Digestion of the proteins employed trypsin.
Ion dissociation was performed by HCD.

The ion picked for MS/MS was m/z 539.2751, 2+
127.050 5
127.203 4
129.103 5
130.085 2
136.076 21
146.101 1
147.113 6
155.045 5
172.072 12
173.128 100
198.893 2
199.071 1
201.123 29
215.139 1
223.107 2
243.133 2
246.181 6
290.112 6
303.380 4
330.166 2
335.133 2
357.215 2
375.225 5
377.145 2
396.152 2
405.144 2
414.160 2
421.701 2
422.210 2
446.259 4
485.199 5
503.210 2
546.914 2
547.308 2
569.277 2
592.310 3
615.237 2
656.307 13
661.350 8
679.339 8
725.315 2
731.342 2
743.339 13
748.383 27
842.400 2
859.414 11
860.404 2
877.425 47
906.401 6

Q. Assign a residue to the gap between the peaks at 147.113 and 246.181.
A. A residue mass of 99.068, that of valine (V), matches the observed gap of 99.068.

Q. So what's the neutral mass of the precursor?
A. Using (m/z − 1.00728) × 2, the mass is 1076.536 Da.

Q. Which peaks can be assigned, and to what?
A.
* 147.11 = y1 +K
* 246.18 = y2 +V
* 375.23 = y3 +E
* 446.26 = y4 +A
* 547.31 = y5 +T
* 661.35 = y6 +N
* 748.38 = y7 +S
* 877.43 = y8 +E
* 201.12 = b2 +SL
* 330.17 = b3 +E
* 129.10 = y1-H2O
* 130.09 = y1-NH3
* 357.22 = y3-H2O
* 859.41 = y8-H2O
* 860.40 = y8-NH3
* 173.13 = a2
* 215.14 = int LE-CO
* 243.13 = int LE

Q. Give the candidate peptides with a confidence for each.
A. SLESNTAEVK (confidence 99%)
Likely interfering peptide: GNYSSFM(ox)QK [z=2] - b2 172.07, b3 335.13, y4 569.28, y5 656.31, y6 743.34, y7 906.40